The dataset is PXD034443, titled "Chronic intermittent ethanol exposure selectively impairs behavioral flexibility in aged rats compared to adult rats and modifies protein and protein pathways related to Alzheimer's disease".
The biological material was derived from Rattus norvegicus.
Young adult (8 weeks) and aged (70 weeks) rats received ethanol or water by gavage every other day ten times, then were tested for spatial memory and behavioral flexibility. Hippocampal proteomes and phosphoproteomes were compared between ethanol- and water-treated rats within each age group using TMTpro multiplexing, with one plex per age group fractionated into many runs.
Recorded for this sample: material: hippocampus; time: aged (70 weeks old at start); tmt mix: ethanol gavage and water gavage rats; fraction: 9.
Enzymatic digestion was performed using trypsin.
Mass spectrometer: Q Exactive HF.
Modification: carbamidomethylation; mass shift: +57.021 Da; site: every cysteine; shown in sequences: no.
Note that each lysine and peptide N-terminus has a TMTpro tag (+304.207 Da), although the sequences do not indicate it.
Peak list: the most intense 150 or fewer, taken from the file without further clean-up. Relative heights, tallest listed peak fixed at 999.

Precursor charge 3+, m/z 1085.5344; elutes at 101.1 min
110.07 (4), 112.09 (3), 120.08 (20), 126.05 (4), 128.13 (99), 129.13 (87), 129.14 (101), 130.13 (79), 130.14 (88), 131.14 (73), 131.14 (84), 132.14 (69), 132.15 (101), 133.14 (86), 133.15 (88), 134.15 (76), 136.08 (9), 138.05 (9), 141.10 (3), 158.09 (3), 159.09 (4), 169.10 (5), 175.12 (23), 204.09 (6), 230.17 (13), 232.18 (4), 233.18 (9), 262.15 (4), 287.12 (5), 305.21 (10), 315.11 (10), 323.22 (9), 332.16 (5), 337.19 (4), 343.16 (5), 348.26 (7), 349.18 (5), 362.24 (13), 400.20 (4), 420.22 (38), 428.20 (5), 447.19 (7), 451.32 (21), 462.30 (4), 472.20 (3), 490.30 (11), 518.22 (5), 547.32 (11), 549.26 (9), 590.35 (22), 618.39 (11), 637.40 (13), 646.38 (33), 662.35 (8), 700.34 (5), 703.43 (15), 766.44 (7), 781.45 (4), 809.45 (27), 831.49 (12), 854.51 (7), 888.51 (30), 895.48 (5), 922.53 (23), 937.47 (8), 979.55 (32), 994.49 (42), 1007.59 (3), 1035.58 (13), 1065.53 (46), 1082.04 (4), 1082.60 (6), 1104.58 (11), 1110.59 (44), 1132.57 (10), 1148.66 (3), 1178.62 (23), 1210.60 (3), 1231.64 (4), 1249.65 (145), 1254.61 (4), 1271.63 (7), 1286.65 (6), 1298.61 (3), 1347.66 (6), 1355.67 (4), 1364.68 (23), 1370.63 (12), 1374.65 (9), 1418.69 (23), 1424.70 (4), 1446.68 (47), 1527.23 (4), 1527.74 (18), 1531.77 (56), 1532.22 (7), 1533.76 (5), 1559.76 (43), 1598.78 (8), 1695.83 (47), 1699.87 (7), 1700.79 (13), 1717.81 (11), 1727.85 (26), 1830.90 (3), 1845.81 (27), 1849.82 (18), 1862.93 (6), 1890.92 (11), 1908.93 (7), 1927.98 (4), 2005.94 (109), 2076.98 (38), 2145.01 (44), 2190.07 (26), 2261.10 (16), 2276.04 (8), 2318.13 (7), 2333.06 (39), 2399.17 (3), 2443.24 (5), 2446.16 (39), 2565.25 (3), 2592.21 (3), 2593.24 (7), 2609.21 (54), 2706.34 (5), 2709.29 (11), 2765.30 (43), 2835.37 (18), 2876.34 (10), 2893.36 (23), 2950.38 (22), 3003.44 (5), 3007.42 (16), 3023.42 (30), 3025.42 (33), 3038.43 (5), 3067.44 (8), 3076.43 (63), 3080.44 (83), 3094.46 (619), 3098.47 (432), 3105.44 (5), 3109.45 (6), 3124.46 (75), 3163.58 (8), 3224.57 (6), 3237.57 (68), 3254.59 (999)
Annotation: none made
Match: no confident match
Precursor neutral mass: 3253.581 Da